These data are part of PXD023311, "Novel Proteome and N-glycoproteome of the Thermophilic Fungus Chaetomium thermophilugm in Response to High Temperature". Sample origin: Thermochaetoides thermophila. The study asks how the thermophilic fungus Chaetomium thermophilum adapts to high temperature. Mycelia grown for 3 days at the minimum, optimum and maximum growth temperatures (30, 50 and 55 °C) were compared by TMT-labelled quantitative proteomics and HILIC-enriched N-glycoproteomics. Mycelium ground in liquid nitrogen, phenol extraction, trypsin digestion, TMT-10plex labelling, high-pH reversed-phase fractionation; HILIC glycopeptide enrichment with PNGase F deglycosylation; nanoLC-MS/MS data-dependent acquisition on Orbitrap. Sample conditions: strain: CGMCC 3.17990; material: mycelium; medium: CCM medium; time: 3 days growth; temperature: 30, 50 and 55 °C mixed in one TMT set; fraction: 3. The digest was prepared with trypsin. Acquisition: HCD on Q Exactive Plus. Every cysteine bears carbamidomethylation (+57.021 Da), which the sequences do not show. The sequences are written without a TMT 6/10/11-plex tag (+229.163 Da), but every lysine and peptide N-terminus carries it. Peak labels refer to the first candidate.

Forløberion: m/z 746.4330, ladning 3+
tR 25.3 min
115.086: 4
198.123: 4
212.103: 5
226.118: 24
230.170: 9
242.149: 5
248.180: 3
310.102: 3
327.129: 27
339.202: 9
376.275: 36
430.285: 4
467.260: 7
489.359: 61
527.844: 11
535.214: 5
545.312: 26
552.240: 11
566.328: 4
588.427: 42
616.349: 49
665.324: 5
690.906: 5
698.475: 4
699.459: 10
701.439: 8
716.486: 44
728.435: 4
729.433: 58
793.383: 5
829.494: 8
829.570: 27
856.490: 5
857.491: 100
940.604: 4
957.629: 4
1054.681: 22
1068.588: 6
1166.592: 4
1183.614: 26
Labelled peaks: y1 376.275, y2 489.359, y3 588.427, y4 716.486, y5 829.570, y6 957.629, y7 1054.681, y7++ 527.844, y10++ 690.906, b2 430.285, b3 545.312, b4 616.349, b5 729.433, b6 857.491, b8 1068.588, b9 1183.614, y4-H2O 698.475, y4-NH3 699.459, y6-NH3 940.604, b9-NH3 1166.592, a5 701.439, a6 829.494, int(QP-CO) 198.123, int(PN) 212.103, int(QP) 226.118, int(IQ) 242.149, int(PND) 327.129, int(IQP) 339.202, int(PQLQ) 467.260, int(PNDPQ) 552.240, int(PQLQV) 566.328, int(PNDPQL) 665.324, intact tag 230.170
First choice: SIDAIQPNDPQLQVIK
Confidence: 99%
Modified residues: only the fixed ones | Chemical formula: C94[13C]8H171N23[15N]2O30 | Calculated monoisotopic mass: 2236.2833 Da | Share of listed intensity explained: 96% | Cleavages seen: 13 of 15 | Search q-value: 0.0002 | Observed mass: 2236.277 Da | Residues whose order the peaks leave open: S1-I2, P7-N8